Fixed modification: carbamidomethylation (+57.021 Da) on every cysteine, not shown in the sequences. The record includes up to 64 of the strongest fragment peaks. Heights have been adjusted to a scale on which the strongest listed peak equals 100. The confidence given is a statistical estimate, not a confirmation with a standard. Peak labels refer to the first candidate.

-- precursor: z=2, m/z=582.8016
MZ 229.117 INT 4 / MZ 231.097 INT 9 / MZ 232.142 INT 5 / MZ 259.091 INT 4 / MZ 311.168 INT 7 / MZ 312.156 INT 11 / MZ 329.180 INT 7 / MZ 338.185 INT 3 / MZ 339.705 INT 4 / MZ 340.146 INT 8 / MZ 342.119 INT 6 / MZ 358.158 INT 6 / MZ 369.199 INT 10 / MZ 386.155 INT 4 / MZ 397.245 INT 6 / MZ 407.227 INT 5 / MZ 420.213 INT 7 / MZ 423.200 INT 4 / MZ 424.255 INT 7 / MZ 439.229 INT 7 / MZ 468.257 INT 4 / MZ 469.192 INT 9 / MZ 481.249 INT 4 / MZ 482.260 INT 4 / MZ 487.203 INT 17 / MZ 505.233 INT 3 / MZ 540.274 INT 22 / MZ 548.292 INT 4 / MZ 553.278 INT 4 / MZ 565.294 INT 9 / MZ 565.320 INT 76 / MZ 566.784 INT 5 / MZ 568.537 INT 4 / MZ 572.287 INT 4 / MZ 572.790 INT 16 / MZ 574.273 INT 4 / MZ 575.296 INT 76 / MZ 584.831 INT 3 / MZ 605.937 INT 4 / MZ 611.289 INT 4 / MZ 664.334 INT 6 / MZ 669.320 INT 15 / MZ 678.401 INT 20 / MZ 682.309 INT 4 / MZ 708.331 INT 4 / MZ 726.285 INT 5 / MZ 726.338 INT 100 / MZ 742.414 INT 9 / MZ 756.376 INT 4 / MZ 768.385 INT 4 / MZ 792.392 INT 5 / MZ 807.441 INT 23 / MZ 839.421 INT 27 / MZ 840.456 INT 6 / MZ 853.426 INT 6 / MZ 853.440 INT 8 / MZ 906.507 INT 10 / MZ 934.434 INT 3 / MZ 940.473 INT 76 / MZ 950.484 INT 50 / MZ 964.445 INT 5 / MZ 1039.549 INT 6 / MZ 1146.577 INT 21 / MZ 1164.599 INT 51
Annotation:
y2 232.142
y3 369.199
y5 565.320
y6 678.401
y6 2+ 339.705
y7 807.441
y8 906.507
b2 259.091
b3 358.158
b4 487.203
y5-NH3 548.292
b3-H2O 340.146
b4-H2O 469.192
a2 231.097
parent 1164.599
Sequence: EEVELPVHGR
Estimated confidence: almost certain, 99%
Mods: none
Calculated mass: 1163.5935 Da
Precursor mass error: -4.2 ppm
Cleavages seen: 6 of 9
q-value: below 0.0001
From protein: UDP-N-acetylmuramoyl-tripeptide--D-alanyl-D-alanine ligase (murF, B2UPL4)
Neutral mass: 1163.589 Da

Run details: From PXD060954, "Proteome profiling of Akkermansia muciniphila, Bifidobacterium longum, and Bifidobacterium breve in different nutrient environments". Organism(s): Akkermansia muciniphila ATCC BAA-835. Cell pellets lysed in 8 M urea, reduced, FASP alkylation and trypsin digestion, C18 ZipTip desalting; nanoElute C18 (25 cm Aurora) separation on a timsTOF Pro in positive DDA-PASEF mode; spectral counting (NSAF) quantification. Conditions of this sample: strain: ATCC BAA-835; treatment: monoculture; medium: BHI base medium; material: cell pellet; time: 24 h. The proteins were cleaved with trypsin. The experiment used timsTOF Pro as its mass spectrometer.